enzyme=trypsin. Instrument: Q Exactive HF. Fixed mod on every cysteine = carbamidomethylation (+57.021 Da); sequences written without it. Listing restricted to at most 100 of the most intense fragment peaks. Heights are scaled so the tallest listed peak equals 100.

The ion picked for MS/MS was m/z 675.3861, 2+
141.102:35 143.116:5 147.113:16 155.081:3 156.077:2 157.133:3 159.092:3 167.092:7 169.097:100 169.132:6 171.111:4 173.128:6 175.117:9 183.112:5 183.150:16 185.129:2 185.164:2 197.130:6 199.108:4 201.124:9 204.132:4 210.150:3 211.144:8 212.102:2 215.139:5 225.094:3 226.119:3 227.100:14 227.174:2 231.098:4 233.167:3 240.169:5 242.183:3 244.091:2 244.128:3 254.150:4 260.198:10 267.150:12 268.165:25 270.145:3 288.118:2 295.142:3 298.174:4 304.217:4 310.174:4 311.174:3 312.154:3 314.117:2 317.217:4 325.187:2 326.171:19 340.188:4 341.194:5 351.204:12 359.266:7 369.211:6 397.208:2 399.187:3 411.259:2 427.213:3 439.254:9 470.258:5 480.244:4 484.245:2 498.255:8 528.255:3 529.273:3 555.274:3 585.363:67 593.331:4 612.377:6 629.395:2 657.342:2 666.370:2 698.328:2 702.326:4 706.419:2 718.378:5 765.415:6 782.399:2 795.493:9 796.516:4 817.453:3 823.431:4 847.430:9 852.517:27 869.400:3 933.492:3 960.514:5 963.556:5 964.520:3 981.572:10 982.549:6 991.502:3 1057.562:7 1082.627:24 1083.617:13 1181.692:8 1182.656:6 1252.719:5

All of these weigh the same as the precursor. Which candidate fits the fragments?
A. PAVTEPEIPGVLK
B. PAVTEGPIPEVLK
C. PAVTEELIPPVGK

Candidate B. The b and y ion matches total 13 for A, 17 for B and 11 for C.

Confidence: 99%
Identified fragments: 141.102 a2, 143.116 int(AV-CO), 147.113 y1, 155.081 int(GP), 169.097 b2, 171.111 int(AV), 173.128 int(VT-CO), 183.112 int(VT-H2O), 183.150 int(PI-CO), 201.124 int(VT), 211.144 int(PI), 231.098 int(TE), 240.169 a3, 260.198 y2, 268.165 b3, 288.118 int(TEG), 326.171 int(PEV), 340.188 int(IPE), 351.204 b4-H2O, 359.266 y3, 369.211 b4, 397.208 int(EGPI), 439.254 int(IPEV), 470.258 a5, 480.244 b5-H2O, 498.255 b5, 555.274 b6, 585.363 y5, 666.370 p-H2O^2, 765.415 b8, 795.493 y7, 852.517 y8, 963.556 y9-H2O, 964.520 y9-NH3, 981.572 y9, 991.502 b10, 1082.627 y10, 1181.692 y11, 1252.719 y12